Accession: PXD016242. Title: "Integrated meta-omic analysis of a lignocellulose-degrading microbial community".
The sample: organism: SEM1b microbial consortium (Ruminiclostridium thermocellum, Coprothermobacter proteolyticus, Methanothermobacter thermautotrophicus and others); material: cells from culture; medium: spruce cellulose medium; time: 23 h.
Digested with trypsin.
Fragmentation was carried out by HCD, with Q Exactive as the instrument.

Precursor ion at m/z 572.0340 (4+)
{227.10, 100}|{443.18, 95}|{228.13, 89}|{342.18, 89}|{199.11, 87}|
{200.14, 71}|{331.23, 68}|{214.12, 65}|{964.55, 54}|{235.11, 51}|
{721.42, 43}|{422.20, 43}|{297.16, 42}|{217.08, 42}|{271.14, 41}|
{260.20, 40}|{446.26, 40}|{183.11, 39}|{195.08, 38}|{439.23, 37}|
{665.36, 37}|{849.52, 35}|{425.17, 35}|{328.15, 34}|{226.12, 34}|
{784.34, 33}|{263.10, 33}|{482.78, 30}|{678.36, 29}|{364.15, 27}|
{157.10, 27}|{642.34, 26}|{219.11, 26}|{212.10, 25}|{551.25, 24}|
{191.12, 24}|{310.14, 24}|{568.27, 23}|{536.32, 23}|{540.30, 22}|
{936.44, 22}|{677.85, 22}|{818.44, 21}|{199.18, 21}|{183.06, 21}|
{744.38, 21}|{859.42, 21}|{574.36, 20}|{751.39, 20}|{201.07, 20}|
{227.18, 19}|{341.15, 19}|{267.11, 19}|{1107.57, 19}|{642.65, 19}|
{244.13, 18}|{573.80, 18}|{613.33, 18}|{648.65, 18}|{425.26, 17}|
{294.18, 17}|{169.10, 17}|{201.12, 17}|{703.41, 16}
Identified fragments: 260.20 is y(2), 331.23 is y(3), 446.26 is y(4), 574.36 is y(5), 721.42 is y(6), 849.52 is y(7), 425.26 is y(7)++, 964.55 is y(8), 482.78 is y(8)++, 642.34 is y(10)++, 677.85 is y(11)++, 751.39 is y(12)++, 859.42 is y(14)++, 648.65 is y(16)+++, 228.13 is b(3), 342.18 is b(4), 439.23 is b(5), 568.27 is b(6), 784.34 is b(8), 703.41 is y(6)-H2O, 422.20 is b(5)-NH3, 551.25 is b(6)-NH3, 200.14 is a(3), 271.14 is internal GVN, 310.14 is internal PET-H2O, 328.15 is internal PET, 341.15 is internal NPE, 364.15 is internal TDF, 443.18 is internal PETD, 678.36 is y(11)++ isotope
Putative IDs: {"AGVNPETDFATW(diox)DKFKDALK": "90%"}
PTMs: dioxidation on W12 | Calculated monoisotopic mass: 2284.1012 Da | Precursor mass error: +2.5 ppm | Share of listed intensity explained: 52% | Cleavages seen: 14 of 19 | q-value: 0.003 | Protein match: Extracellular solute-binding protein family 1 (Cthe_1020, A3DE73) | Location: 177-196 | Precursor neutral mass: 2284.107 Da | Order not shown by the fragments: A1-V3, T7-D8, T11-W12, L19-K20